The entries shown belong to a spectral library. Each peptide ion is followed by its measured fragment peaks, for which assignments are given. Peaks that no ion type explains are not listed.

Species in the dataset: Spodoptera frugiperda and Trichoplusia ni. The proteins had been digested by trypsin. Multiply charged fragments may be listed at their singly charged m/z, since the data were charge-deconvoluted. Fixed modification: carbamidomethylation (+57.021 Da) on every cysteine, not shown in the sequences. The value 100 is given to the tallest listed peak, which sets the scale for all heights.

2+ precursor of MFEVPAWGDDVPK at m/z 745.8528
120.081 8 imm. F
129.102 12 y1-H2O
147.113 4 y1
169.097 4 internal-PA
244.165 13 y2
251.122 52 a2
277.119 13 internal-FE
279.116 46 b2
376.187 3 internal-FEV
408.159 55 b3
507.227 10 b4
527.226 10 internal-PAWGD
630.312 3 y6
642.250 17 internal-PAWGDD
816.391 8 y7
817.395 8 y7 13C
887.432 3 y8
984.481 100 y9
1083.550 4 y10
Match probability: 0.99